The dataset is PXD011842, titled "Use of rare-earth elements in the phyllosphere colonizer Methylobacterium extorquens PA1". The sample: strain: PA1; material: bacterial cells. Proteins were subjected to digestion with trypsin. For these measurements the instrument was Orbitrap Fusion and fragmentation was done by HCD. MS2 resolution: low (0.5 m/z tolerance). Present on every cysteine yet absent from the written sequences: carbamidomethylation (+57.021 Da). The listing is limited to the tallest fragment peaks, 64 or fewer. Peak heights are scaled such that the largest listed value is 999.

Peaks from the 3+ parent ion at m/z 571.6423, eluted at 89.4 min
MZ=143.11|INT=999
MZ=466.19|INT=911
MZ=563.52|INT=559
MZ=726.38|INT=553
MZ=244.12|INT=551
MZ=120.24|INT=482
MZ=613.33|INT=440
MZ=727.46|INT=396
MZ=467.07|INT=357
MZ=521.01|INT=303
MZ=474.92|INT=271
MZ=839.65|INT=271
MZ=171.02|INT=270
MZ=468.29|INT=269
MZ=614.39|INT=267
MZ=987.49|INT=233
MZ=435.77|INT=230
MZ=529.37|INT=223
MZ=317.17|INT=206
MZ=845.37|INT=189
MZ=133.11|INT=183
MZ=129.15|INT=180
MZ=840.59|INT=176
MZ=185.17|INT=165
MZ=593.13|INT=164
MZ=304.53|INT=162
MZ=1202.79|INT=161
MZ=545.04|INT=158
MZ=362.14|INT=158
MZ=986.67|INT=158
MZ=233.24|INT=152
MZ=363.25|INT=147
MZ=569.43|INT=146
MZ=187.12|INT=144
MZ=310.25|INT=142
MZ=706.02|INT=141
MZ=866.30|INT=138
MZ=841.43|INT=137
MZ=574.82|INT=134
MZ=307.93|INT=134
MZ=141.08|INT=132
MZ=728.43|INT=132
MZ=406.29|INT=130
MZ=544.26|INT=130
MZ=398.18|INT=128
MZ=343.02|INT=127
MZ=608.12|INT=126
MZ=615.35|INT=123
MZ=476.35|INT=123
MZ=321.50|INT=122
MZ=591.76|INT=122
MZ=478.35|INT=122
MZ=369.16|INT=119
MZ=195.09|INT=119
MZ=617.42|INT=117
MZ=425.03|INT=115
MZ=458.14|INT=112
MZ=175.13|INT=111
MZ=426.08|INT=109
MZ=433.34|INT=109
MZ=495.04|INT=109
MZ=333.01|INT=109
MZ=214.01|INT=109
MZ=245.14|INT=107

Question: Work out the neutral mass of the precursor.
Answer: 1711.905 Da, found by subtracting 1.00728 from the m/z and multiplying the difference by 3.

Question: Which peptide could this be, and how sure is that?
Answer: GLDQVDVFILFPHGR
P(correct): 99%
Next best: -

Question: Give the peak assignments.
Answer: 120.24 -> immonium F | 143.11 -> a2 | 171.02 -> b2 | 175.13 -> y1 | 185.17 -> y3^2+ | 369.16 -> y3 | 466.19 -> y4 | 467.07 -> y4 isotope | 613.33 -> y5 | 726.38 -> y6 | 986.67 -> y8 | 987.49 -> b9

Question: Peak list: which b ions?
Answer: b2 and b9.

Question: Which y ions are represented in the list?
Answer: y1, y3, y4, y5, y6 and y8.

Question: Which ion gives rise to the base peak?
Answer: That's a2 at m/z 143.11, in other words the first 2 residues (GL), charge 1+, minus CO.